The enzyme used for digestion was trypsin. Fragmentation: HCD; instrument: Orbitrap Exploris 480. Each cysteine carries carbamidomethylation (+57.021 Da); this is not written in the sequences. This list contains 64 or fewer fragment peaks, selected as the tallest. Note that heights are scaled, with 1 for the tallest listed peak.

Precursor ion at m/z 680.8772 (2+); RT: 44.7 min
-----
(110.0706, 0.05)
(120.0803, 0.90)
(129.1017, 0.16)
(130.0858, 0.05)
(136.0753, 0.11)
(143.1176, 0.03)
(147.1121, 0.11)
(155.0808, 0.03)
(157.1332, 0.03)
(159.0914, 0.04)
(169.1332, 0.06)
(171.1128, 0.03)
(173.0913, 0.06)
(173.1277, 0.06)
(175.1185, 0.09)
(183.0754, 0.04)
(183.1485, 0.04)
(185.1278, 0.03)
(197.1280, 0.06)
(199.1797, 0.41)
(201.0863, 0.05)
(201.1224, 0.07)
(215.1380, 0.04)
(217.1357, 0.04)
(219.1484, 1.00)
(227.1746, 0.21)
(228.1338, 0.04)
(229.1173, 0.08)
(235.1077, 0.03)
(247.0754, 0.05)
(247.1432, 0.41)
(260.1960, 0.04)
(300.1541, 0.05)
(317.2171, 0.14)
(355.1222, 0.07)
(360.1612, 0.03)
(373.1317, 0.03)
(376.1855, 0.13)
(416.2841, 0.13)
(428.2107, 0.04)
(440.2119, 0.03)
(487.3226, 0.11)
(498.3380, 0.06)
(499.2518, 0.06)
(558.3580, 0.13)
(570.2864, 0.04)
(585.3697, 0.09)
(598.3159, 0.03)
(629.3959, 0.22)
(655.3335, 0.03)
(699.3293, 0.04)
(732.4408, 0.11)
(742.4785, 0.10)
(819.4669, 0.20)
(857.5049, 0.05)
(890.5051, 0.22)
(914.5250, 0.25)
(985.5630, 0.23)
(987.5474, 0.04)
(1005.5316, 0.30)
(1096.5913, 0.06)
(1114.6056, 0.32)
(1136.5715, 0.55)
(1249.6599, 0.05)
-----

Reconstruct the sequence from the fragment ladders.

The neutral mass of the precursor (m/z 680.8772, 2+) is 1359.740 Da.

With water plus a proton (19.018) as the starting point, the y ladder from the C-terminus reads:
y1 147.1121: +128.0943 = K
y2 260.1960: +113.0839 = L/I
y3 317.2171: +57.0211 = G
y4 416.2841: +99.0670 = V
y5 487.3226: +71.0385 = A
y6 558.3580: +71.0354 = A
y7 629.3959: +71.0379 = A
y8 742.4785: +113.0826 = L/I
y9 857.5049: +115.0264 = D
y10 914.5250: +57.0201 = G
y11 985.5630: +71.0380 = A
y12 1114.6056: +129.0426 = E
Spacing between the final y ion and MH+: 246.14 = a gap (could be F + V, in either order)

Starting from a proton (1.007), the b series reads from the N-terminus:
b2 247.1432: +246.1359 = a gap (could be F + V, in either order)
b3 376.1855: +129.0423 = E

So far the sequence reads <246.1359>EAGDLAAAVGLK, with masses in place of the unread parts. Mass does not tell L from I, so L stands for either.

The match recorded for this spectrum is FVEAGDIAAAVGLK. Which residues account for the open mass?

- FV: calculated 246.137, observed 246.1359
Calculated mass 1359.740 Da; observed 1359.740 Da.

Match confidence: 99%
Fragment ions:
ion	m/z
y1	147.1121
y2	260.1960
y3	317.2171
y4	416.2841
y5	487.3226
y6	558.3580
y7	629.3959
y8	742.4785
y9	857.5049
y10	914.5250
y11	985.5630
y12	1114.6056
b2	247.1432
b3	376.1855
y1-H2O	129.1017
y1-NH3	130.0858
y12-H2O	1096.5913
a2	219.1484
AV-CO internal	143.1176
IA-CO internal	157.1332
AV internal	171.1128
EA-CO internal	173.0913
EA-H2O internal	183.0754
IA internal	185.1278
EA internal	201.0863
VE-CO internal	201.1224
AVG internal	228.1338
VE internal	229.1173
VEA internal	300.1541
EAGD internal	373.1317
immonium F	120.0803